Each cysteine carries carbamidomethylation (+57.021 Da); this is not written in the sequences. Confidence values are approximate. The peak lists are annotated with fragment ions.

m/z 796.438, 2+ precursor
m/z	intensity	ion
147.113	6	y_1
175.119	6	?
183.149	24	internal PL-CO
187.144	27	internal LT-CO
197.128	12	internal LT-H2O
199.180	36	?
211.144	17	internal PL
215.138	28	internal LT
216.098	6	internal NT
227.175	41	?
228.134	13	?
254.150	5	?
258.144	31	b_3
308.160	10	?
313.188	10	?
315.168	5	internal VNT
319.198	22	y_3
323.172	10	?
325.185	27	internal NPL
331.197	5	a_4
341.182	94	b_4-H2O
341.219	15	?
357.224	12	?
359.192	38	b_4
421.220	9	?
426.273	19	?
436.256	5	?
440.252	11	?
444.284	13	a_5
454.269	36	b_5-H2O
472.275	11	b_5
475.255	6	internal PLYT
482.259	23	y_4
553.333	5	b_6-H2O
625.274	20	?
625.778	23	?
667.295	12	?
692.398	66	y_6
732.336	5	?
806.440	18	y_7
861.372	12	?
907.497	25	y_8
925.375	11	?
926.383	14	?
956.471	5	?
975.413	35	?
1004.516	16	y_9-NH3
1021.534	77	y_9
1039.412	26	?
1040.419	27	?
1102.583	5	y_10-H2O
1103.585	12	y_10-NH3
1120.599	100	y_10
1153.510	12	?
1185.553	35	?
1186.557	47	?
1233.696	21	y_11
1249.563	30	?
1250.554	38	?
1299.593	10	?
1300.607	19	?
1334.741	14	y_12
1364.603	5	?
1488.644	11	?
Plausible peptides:
1) SGLTIVNTNPLYTAK, probability 99%
Modified residues: none
Elemental formula: C71H118N18O23
Calculated mass: 1590.8617 Da
Bonds covered: 10 of 14
Precursor neutral mass: 1590.861 Da
Order not shown by the fragments: S1-L3, P10-L11, T13-A14

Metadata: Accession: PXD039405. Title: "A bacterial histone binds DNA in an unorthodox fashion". Sample details: organism: Bdellovibrio bacteriovorus; material: cells; extract: whole cell extract; method: Q Exactive, HCD, 120 min gradient. Digestion: trypsin. Fragmentation used: HCD.